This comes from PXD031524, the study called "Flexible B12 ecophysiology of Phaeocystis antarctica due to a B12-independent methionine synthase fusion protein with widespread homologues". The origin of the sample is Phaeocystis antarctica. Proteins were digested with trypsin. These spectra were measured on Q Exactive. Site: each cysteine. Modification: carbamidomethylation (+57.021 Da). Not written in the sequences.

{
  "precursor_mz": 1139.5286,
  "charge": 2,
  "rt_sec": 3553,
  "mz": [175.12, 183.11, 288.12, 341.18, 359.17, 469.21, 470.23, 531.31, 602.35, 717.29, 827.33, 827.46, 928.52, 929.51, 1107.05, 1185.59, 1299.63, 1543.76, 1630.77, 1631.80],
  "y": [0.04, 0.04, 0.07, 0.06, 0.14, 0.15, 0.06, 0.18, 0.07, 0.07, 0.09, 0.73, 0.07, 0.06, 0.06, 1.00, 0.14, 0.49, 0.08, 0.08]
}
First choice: VTADTCSPFNPCTPQAGDIVK 0.90
Mods: only the fixed ones | Chemical formula: C96H152N26O34S2 | Calculated monoisotopic mass: 2277.0406 Da | Precursor mass error: +0.9 ppm | Explained intensity: 90% | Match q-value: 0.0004 | Stretches of unproven order: V1-C6, P8-F9, P11-C12, P14-Q15, G17-K21
Identified fragments:
- b2-H2O, 183.11
- int(TAD), 288.12
- int(PFN), 359.17
- int(PQAGD), 469.21
- b5-H2O, 470.23
- y5, 531.31
- y6, 602.35
- b7-H2O, 717.29
- y8, 827.46
- y9, 928.52
- y11, 1185.59
- y12, 1299.63
- y14, 1543.76
- y15, 1630.77